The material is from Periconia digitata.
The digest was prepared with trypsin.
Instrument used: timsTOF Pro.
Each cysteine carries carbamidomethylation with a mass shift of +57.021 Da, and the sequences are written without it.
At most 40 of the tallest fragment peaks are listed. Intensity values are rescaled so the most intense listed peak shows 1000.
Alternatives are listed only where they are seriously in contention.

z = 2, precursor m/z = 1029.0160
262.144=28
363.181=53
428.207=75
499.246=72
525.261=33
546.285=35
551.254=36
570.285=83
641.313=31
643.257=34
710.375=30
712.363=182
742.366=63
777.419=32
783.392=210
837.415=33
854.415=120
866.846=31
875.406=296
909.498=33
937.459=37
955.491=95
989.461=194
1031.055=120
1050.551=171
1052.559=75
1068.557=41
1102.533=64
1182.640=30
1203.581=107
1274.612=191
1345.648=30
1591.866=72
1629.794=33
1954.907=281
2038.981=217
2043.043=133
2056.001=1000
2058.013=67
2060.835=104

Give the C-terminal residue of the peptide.
K, that is, lysine.

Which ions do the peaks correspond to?
262.144: y(2) +DK, 363.181: y(3) +T, 875.406: y(8), 989.461: y(9) +N, 1102.533: y(10) +L, 1203.581: y(11) +T, 1274.612: y(12) +A, 1345.648: y(13) +A, 1629.794: y(17), 428.207: b(4), 499.246: b(5) +A, 570.285: b(6) +A, 641.313: b(7) +A, 712.363: b(8) +A, 783.392: b(9) +A, 854.415: b(10) +A, 955.491: b(11) +T, 1068.557: b(12) +L, 837.415: b(10)-NH3, 937.459: b(11)-H2O, 1050.551: b(12)-H2O

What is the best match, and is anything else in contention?
DQLAAAAAAATLNPQTDATDK - 0.90

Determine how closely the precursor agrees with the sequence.
From the calculated m/z, 1029.0109, an error of +4.9 ppm follows.

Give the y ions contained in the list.
y2, y3, y8, y9, y10, y11, y12, y13 and y17.

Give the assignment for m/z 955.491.
The ion b(11) gives the peak at m/z 955.491; it corresponds to the first 11 residues (DQLAAAAAAAT), charge 1+.